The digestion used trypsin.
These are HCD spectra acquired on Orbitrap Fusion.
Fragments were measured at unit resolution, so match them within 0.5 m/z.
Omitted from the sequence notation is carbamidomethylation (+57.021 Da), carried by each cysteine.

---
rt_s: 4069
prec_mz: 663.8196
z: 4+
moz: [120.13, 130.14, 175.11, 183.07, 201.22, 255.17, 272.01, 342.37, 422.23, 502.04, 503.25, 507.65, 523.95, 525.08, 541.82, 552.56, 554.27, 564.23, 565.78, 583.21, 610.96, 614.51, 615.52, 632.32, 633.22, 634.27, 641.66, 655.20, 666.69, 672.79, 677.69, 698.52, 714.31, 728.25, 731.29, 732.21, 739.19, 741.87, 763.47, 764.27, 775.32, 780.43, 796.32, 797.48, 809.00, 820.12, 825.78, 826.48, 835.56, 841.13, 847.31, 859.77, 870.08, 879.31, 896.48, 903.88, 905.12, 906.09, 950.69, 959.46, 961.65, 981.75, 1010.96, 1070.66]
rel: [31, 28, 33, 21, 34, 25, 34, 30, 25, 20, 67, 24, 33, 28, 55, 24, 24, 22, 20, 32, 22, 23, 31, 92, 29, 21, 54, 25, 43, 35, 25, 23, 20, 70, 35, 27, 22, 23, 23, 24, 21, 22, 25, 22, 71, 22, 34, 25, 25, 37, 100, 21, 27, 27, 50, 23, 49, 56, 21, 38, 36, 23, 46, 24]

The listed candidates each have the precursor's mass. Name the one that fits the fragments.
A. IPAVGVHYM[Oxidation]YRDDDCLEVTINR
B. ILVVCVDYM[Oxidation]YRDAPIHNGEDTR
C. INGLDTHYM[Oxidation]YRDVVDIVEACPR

C, that is, INGLDTHYM[Oxidation]YRDVVDIVEACPR.

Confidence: very strong
Annotation:
175.11  y1
503.25  y4
632.32  y5
731.29  y6
959.46  y8
796.32  y13++
870.08  y14++
1070.66  y17++
809.00  y20+++
905.12  b15++
961.65  b16++
641.66  b16+++
1010.96  b17++
255.17  y2-NH3
714.31  y6-NH3 or y17+++
847.31  b14++ or y21+++
633.22  y5 M+1